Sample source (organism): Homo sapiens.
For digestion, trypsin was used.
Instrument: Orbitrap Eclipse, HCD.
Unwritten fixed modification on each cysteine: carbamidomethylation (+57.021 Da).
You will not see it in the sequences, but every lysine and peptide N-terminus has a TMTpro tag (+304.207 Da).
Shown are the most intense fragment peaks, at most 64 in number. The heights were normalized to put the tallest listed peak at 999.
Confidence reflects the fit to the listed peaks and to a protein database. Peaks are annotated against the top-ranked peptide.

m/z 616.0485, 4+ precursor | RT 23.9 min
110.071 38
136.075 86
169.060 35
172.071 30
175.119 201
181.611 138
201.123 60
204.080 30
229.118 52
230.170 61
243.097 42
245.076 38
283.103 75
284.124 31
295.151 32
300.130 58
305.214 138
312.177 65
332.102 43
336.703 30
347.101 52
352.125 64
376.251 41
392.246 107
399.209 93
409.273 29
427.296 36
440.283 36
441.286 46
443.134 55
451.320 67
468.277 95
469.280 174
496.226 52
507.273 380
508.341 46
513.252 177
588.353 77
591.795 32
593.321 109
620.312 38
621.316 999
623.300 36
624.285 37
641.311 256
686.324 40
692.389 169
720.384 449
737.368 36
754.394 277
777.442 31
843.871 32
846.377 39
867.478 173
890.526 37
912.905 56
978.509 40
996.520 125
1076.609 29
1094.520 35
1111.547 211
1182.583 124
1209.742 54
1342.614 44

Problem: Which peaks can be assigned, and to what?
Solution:
m/z 175.12: y1 +R
m/z 312.18: y2 +H
m/z 399.21: y3 +S
m/z 513.25: y4 +N
m/z 641.31: y5 +Q
m/z 754.39: y6 +L
m/z 867.48: y7 +L
m/z 996.52: y8 +E
m/z 1111.55: y9 +D
m/z 1182.58: y10 +A
m/z 591.80: y10^2
m/z 1342.61: y11 +C
m/z 392.25: b1 +S
m/z 507.27: b2 +D
m/z 621.32: b3 +N
m/z 720.38: b4 +V
m/z 295.15: y2-NH3
m/z 496.23: y4-NH3
m/z 623.30: y5-H2O
m/z 624.29: y5-NH3
m/z 737.37: y6-NH3
m/z 978.51: y8-H2O
m/z 1094.52: y9-NH3
m/z 593.32: a3
m/z 692.39: a4
m/z 172.07: int(GN)
m/z 201.12: int(VE-CO)
m/z 229.12: int(VE)
m/z 245.08: int(DE)
m/z 332.10: int(GNC)
m/z 347.10: int(CAD)
m/z 110.07: imm H
m/z 305.21: cleaved tag

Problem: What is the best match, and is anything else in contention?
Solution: SDNVVEGNCADELLQNSHR (almost certain, 99%)